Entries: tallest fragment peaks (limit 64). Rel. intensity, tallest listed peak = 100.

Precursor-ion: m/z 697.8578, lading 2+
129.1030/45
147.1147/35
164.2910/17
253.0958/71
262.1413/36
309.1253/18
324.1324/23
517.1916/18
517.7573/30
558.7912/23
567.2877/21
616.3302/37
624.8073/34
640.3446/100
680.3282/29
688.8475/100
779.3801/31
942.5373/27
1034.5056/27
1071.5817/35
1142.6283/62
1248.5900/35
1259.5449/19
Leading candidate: DHAEGRLPGTVDK, probability 0.99
Mods: none | Theoretical neutral mass: 1393.6950 Da | Precursor mass error: +4.3 ppm | Explained intensity: 86% | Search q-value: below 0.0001 | Protein match: non-specific protein-tyrosine kinase (DEACI_2068, A0A8S0X7B2) | Neutral mass: 1393.701 Da
Interpreted peaks: 129.1030 [y1-18]; 147.1147 [y1]; 253.0958 [b2]; 262.1413 [y2]; 324.1324 [b3]; 517.7573 [b10^2+]; 567.2877 [b11^2+]; 616.3302 [y6]; 624.8073 [b12^2+]; 640.3446 [y12^2+]; 688.8475 [p-18^2+]; 779.3801 [b7]; 942.5373 [y9]; 1034.5056 [b10]; 1071.5817 [y10]; 1142.6283 [y11]; 1248.5900 [b12]

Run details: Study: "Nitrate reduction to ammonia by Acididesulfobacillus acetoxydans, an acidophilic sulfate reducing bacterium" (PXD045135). In terms of species, the sample is from Acididesulfobacillus acetoxydans. Sample conditions: strain: DSM 29876; material: cells; medium: anoxic basal medium with glycerol and yeast extract; time: mid-exponential phase; treatment: sulfate as electron acceptor (20 mM sulfate). Digestion enzyme: trypsin. Fragment spectra were generated by HCD and measured on Orbitrap Exploris 480.